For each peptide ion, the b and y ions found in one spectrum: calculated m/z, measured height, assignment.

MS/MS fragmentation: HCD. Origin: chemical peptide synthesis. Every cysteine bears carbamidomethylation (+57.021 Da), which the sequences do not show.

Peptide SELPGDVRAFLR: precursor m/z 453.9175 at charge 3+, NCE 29
m_z 175.119 int 30 assignment y1
m_z 217.082 int 277 assignment b2
m_z 288.203 int 2 assignment y2
m_z 330.166 int 19 assignment b3
m_z 331.708 int 2 assignment y5 2+
m_z 381.243 int 315 assignment y6 2+
m_z 435.271 int 2 assignment y3
m_z 438.756 int 12 assignment y7 2+
m_z 467.267 int 35 assignment y8 2+
m_z 506.309 int 12 assignment y4
m_z 515.793 int 999 assignment y9 2+
m_z 572.335 int 435 assignment y10 2+
m_z 636.857 int 29 assignment y11 2+

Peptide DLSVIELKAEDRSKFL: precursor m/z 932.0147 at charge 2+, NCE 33
m_z 132.102 int 50 assignment y1
m_z 229.118 int 922 assignment b2
m_z 279.170 int 48 assignment y2
m_z 316.150 int 999 assignment b3
m_z 415.219 int 256 assignment b4
m_z 494.297 int 27 assignment y4
m_z 528.303 int 76 assignment b5
m_z 547.304 int 39 assignment y9 2+
m_z 650.398 int 384 assignment y5
m_z 657.345 int 43 assignment b6
m_z 668.367 int 42 assignment y11 2+
m_z 724.909 int 57 assignment y12 2+
m_z 765.425 int 285 assignment y6
m_z 894.468 int 161 assignment y7

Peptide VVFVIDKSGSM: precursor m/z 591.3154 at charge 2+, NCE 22
m_z 150.058 int 113 assignment y1
m_z 199.144 int 961 assignment b2
m_z 237.090 int 53 assignment y2
m_z 294.112 int 17 assignment y3
m_z 346.213 int 646 assignment b3
m_z 369.179 int 21 assignment y7 2+
m_z 381.144 int 23 assignment y4
m_z 418.713 int 16 assignment y8 2+
m_z 445.281 int 378 assignment b4
m_z 473.274 int 2 assignment b9 2+
m_z 492.247 int 757 assignment y9 2+
m_z 509.239 int 81 assignment y5
m_z 516.790 int 16 assignment b10 2+
m_z 541.781 int 50 assignment y10 2+
m_z 558.365 int 103 assignment b5
m_z 624.266 int 449 assignment y6
m_z 673.392 int 25 assignment b6
m_z 737.350 int 999 assignment y7
m_z 801.487 int 12 assignment b7
m_z 836.418 int 393 assignment y8
m_z 888.519 int 14 assignment b8
m_z 945.540 int 29 assignment b9
m_z 983.487 int 947 assignment y9
m_z 1032.572 int 66 assignment b10
m_z 1082.555 int 31 assignment y10

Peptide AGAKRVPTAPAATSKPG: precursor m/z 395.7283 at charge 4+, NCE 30
m_z 129.066 int 81 assignment b2
m_z 173.092 int 463 assignment y2
m_z 200.103 int 9 assignment b3
m_z 242.653 int 7 assignment b5 2+
m_z 245.137 int 47 assignment y5 2+
m_z 292.187 int 6 assignment b6 2+
m_z 301.187 int 93 assignment y3
m_z 340.714 int 16 assignment b7 2+
m_z 364.701 int 7 assignment y8 2+
m_z 388.219 int 175 assignment y4
m_z 391.238 int 193 assignment b8 2+
m_z 426.756 int 999 assignment b9 2+
m_z 475.283 int 176 assignment b10 2+
m_z 484.299 int 11 assignment b5
m_z 489.267 int 181 assignment y5
m_z 502.291 int 27 assignment b16 3+
m_z 510.801 int 334 assignment b11 2+
m_z 546.320 int 45 assignment b12 2+
m_z 560.304 int 62 assignment y6
m_z 583.367 int 29 assignment b6
m_z 631.341 int 14 assignment y7
m_z 680.420 int 17 assignment b7
m_z 781.468 int 36 assignment b8
m_z 852.505 int 67 assignment b9

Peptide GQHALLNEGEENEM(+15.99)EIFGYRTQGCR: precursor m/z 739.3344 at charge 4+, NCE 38
m_z 175.119 int 288 assignment y1
m_z 186.087 int 44 assignment b2
m_z 323.146 int 495 assignment b3
m_z 333.159 int 27 assignment y8 3+
m_z 335.150 int 29 assignment y2
m_z 389.193 int 53 assignment y6 2+
m_z 392.171 int 112 assignment y3
m_z 394.183 int 877 assignment b4
m_z 432.222 int 47 assignment b8 2+
m_z 470.725 int 65 assignment y7 2+
m_z 499.235 int 473 assignment y8 2+
m_z 507.267 int 763 assignment b5
m_z 520.230 int 112 assignment y4
m_z 525.254 int 24 assignment b10 2+
m_z 572.769 int 999 assignment y9 2+
m_z 620.352 int 486 assignment b6
m_z 621.277 int 215 assignment y5
m_z 629.311 int 772 assignment y10 2+
m_z 693.833 int 812 assignment y11 2+
m_z 734.394 int 248 assignment b7
m_z 767.350 int 238 assignment y12 2+
m_z 831.872 int 150 assignment y13 2+
m_z 863.437 int 149 assignment b8
m_z 888.893 int 127 assignment y14 2+
m_z 920.458 int 146 assignment b9
m_z 953.415 int 97 assignment y15 2+
m_z 997.463 int 65 assignment y8
m_z 1049.501 int 92 assignment b10
m_z 1178.544 int 40 assignment b11